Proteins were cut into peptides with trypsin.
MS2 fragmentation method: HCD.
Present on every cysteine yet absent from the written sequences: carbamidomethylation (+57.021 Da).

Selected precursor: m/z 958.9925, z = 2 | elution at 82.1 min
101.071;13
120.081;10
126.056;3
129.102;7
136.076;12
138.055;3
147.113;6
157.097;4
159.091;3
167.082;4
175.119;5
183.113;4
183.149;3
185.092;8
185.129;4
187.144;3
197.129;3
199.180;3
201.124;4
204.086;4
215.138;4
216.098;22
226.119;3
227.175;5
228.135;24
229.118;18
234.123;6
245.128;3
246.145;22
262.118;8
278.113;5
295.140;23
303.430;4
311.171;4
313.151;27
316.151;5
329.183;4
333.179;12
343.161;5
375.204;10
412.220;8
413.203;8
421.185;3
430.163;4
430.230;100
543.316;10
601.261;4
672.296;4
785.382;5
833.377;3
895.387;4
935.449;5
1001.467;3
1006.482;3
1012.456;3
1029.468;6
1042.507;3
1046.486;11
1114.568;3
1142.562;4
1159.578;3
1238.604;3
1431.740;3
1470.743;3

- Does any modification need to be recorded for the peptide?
  Nope.

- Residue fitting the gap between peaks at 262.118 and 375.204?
  Observed 113.086, residue mass 113.084, matched to leucine or isoleucine (L/I).

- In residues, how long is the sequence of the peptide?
  The peptide is 18 residues long.

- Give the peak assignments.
  y2 +QV = 246.145, y3 +S = 333.179, y4 +P = 430.230, y5 +I = 543.316, b2 +NF = 262.118, b3 +L = 375.204, b8 = 833.377, b10 +NV = 1046.486, b11 +I = 1159.578, y2-H2O = 228.135, y2-NH3 = 229.118, y3-NH3 = 316.151, y4-H2O = 412.220, y4-NH3 = 413.203, b10-NH3 = 1029.468, b11-NH3 = 1142.562, a2 = 234.123, PS-CO internal = 157.097, PS-H2O internal = 167.082, IS-H2O internal = 183.113, PS internal = 185.092, LA internal = 185.129, IS internal = 201.124, SQ internal = 216.098, PSQ-H2O internal = 295.140, ISQ-H2O internal = 311.171, PSQ internal = 313.151, ISQ internal = 329.183, Imm-Q = 101.071, Imm-F = 120.081

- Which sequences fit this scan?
  NFLAGSQDNVISQIPSQV
How sure: 99%